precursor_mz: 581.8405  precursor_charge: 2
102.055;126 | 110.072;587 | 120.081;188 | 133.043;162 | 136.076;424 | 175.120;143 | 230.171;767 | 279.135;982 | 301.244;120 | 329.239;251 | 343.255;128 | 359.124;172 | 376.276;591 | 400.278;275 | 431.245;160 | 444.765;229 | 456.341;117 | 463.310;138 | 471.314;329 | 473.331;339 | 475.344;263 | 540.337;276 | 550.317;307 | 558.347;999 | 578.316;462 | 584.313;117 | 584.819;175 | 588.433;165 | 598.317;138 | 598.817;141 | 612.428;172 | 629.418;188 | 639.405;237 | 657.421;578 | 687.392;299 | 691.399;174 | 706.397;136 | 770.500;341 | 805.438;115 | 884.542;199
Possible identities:
1) (+229.16)-VAASVLNPY	99%
Theoretical neutral mass: 1161.6597 Da
Mass error: +5.8 ppm
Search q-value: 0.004
Protein match: ATP synthase peripheral stalk subunit OSCP, mitochondrial (ATP5PO, P48047)
Organism: Homo sapiens
Peak identities:
* 136.076 = Y immonium
* 230.171 = cleaved tag
* 279.135 = y2
* 301.244 = a1
* 329.239 = b1
* 400.278 = b2
* 471.314 = b3
* 540.337 = b4-H2O
* 558.347 = b4
* 629.418 = a5
* 639.405 = b5-H2O
* 657.421 = b5
* 770.500 = b6
* 884.542 = b7

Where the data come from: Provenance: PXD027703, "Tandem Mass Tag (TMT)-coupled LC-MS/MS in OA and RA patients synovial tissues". The sample was taken from Homo sapiens. Conditions of this sample: run type: fraction series; material: synovial tissue; mixed groups: rheumatoid arthritis pools and osteoarthritis pools; extract: high pH reversed-phase peptide fraction. Protease used: trypsin. Spectra were acquired by HCD fragmentation; the instrument was Q Exactive.